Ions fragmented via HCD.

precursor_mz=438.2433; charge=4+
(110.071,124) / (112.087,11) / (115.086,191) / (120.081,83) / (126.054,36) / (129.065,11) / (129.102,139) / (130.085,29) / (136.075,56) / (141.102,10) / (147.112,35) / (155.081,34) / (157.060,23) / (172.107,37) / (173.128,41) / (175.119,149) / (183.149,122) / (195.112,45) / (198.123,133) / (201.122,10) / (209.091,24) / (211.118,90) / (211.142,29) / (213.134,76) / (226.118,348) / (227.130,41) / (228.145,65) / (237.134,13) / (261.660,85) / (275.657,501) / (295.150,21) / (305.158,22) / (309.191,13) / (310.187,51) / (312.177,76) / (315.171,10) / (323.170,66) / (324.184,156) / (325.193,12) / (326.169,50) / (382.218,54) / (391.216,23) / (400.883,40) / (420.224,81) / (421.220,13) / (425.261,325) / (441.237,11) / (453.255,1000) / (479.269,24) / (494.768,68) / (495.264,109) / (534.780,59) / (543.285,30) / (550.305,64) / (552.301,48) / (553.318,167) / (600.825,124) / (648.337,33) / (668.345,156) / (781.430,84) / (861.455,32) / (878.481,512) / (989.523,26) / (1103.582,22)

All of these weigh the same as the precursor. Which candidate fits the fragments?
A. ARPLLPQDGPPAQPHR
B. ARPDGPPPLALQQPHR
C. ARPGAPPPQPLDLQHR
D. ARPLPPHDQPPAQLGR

C, which is ARPGAPPPQPLDLQHR. Totals of matched b and y ions: 4 for A, 4 for B, 18 for C and 3 for D.

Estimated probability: 98%
Matched peaks: 175.119: y1 +R, 312.177: y2 +H, 553.318: y4 +LQ, 668.345: y5 +D, 781.430: y6 +L, 391.216: y6++, 878.481: y7 +P, 1103.582: y9 +PQ, 552.301: y9++, 600.825: y10++ +P, 400.883: y10+++, 228.145: b2 +AR, 382.218: b4 +PG, 453.255: b5 +A, 227.130: b5++, 550.305: b6 +P, 275.657: b6++, 324.184: b7++ +P, 295.150: y2-NH3, 861.455: y7-NH3, 494.768: y8-H2O++, 495.264: y8-NH3++, 211.118: b2-NH3, 425.261: a5, 129.065: int GA, 155.081: int PG, 183.149: int PL-CO, 195.112: int PP, 198.123: int PQ-CO, 211.142: int PL, 226.118: int PQ, 323.170: int PPQ, 326.169: int PLD, 420.224: int PPPQ, 648.337: int PPQPLD, 110.071: immonium H, 112.087: immonium R-NH3